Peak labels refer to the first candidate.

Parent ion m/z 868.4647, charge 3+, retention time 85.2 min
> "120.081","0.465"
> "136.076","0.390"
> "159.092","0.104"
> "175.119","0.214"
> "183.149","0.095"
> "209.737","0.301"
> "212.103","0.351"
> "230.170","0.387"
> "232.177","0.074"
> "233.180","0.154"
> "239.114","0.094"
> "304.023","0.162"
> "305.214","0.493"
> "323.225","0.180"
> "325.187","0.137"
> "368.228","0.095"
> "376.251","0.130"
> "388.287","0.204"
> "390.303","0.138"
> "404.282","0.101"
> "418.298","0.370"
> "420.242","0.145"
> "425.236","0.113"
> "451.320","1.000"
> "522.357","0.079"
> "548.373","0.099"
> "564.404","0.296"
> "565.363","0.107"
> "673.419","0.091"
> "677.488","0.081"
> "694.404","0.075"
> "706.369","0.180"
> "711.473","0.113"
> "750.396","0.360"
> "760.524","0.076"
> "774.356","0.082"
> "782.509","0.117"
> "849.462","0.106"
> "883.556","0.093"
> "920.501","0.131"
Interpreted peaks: F immonium = 120.081 | tag ion = 305.214 | b1+ = 376.251 | y1+ = 451.320 | y2+ = 564.404 | y3+ = 711.473 | b5+ = 750.396 | y4+ = 782.509 | b6+ = 849.462 | y5+ = 883.556 | b7+ = 920.501
Possible identities:
- [+304.2071]-ASTGEVAC[+57.0215]FGEGIHTAFLK[+304.2071] - near certain, 99%
Elemental formula: C104[13C]14H185N25[15N]4O34S | Precursor mass error: +0.5 ppm | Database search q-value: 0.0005 | Taxon: Rattus norvegicus

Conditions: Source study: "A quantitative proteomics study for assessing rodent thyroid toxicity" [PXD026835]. Sample: Rattus norvegicus. The sample: strain: Wistar (RjHan:WI), male; material: liver; fraction: 2. enzyme=trypsin. Fragmentation: HCD; instrument: Q Exactive HF.